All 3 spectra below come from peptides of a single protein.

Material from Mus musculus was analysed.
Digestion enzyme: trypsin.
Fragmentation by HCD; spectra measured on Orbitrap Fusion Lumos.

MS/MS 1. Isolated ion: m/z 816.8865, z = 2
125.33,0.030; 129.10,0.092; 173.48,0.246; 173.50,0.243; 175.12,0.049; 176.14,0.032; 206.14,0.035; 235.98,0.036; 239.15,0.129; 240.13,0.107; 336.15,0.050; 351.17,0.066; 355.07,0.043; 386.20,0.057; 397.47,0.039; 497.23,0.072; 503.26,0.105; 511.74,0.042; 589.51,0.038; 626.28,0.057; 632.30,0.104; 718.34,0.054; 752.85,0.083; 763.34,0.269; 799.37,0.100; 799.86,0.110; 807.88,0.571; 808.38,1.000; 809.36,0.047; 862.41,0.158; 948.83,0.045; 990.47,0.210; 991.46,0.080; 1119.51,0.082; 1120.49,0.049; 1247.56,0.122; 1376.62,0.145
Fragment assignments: y1 +R at 175.12, y4 +AQE at 503.26, y5 +E at 632.30, y6 +M at 763.34, y7 +V at 862.41, y8 +Q at 990.47, y9 +E at 1119.51, y10 +Q at 1247.56, y11 +E at 1376.62, y12²⁺ +K at 752.85, b3 +QKE at 386.20, b2-H2O at 239.15, b2-NH3 at 240.13, b4-NH3 at 497.23, b5-NH3 at 626.28, precursor-H2O²⁺ at 807.88, precursor-NH3²⁺ at 808.38
Peptide candidates:
1. QKEQEQVMEAQER - almost certain, 99%

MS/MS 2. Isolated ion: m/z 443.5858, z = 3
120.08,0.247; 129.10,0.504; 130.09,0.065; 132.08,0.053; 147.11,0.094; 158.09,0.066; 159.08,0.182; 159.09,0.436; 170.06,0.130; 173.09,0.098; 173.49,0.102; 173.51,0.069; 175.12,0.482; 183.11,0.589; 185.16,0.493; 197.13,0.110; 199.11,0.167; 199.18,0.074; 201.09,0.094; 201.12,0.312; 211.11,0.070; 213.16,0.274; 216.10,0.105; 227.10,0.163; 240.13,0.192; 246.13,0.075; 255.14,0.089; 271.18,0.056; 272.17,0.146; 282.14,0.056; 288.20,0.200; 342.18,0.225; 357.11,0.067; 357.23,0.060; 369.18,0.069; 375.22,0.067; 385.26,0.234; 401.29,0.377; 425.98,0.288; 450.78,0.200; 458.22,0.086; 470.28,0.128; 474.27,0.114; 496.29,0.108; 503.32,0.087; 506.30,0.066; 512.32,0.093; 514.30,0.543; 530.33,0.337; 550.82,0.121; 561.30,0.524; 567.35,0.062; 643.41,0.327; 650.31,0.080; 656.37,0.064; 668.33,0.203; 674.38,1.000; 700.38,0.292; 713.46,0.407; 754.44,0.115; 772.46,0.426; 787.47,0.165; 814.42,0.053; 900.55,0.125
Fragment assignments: y1 +R at 175.12, y2 +L at 288.20, y3 +L at 401.29, y4 +E at 530.33, y5 +L at 643.41, y6 +E at 772.46, y7 +K at 900.55, y7²⁺ at 450.78, y9²⁺ +AE at 550.82, y1-NH3 at 158.09, y2-NH3 at 271.18, y4-H2O at 512.32, y6-H2O at 754.44, y8-H2O²⁺ at 506.30, b2-H2O at 211.11, b3-H2O at 282.14, b6-H2O at 668.33, a2 at 201.12, internal AEKE at 458.22
Peptide candidates:
1. EVAEKELELLR - almost certain, 99%

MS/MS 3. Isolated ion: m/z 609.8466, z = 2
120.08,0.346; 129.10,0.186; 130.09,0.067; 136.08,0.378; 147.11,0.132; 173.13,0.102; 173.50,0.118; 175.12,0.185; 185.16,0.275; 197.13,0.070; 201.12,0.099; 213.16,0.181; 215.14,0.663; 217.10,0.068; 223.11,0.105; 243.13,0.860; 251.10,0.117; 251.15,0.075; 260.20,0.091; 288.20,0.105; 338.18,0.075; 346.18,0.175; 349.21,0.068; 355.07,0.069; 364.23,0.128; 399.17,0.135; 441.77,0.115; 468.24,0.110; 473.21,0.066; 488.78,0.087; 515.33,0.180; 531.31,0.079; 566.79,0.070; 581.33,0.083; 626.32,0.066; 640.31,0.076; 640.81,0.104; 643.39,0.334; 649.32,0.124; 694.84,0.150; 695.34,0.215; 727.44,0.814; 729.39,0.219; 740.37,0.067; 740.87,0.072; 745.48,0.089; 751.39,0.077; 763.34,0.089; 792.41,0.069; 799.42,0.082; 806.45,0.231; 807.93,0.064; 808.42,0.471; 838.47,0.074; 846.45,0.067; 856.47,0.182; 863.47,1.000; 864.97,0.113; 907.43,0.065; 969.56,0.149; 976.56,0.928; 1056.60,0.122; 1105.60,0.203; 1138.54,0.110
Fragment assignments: y1 +R at 175.12, y2 +L at 288.20, y4 +QV at 515.33, y5 +Q at 643.39, y6 +Y at 806.45, y7 +G at 863.47, y8 +L at 976.56, y8²⁺ at 488.78, y9 +E at 1105.60, b2 +IE at 243.13, y7-NH3 at 846.45, a2 at 215.14, internal VL-CO at 185.16, internal VL at 213.16, imm(Y) at 136.08
Peptide candidates:
1. IELGYQQVLR - almost certain, 99%
Further peaks fit a co-eluting peptide: YSLEPVAAELK/2 at m/z 610.33, with y1 at 147.11, b2 at 251.10, y2 at 260.20, y5 at 531.31, y7 at 727.44, y8 at 856.47, y9 at 969.56, y10 at 1056.60

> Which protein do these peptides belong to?
Guanylate-binding protein 3 (Gbp3, Q61107).

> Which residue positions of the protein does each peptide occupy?
IELGYQQVLR (436-445), EVAEKELELLR (490-500), QKEQEQVMEAQER (503-515).

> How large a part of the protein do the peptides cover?
In residues: 34 of 620, or 5%.